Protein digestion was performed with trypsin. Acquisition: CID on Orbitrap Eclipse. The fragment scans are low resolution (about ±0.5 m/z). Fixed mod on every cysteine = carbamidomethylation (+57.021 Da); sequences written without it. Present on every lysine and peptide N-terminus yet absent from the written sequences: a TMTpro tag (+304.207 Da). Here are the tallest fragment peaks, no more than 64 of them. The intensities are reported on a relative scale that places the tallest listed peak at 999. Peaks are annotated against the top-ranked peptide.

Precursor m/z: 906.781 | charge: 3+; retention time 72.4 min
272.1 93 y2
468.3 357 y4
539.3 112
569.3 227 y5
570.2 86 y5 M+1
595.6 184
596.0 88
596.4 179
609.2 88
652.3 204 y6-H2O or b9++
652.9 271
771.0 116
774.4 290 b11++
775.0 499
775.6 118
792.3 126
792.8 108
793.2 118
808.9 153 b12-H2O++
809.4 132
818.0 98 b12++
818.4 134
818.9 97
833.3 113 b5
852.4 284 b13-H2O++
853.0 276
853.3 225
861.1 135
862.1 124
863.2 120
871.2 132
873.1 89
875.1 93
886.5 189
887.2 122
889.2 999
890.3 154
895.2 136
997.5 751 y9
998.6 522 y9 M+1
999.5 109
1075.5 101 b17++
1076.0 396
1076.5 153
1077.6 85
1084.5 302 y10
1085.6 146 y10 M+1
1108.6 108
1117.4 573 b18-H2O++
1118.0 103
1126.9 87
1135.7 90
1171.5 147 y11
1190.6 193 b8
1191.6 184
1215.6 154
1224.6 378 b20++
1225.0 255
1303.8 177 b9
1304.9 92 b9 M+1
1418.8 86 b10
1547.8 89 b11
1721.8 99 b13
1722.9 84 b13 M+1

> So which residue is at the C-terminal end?
Arginine, i.e. R.

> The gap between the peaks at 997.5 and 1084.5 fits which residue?
Gap: 87.0 | Match: serine (S) | Residue mass: 87.0

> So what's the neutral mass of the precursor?
The neutral mass is 2717.321 Da, from (m/z − 1.00728) × 3.

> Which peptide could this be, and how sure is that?
  TDLAQDEILDESSPDDTTPVPR: firm

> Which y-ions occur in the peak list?
y2, y4, y5, y9, y10 and y11.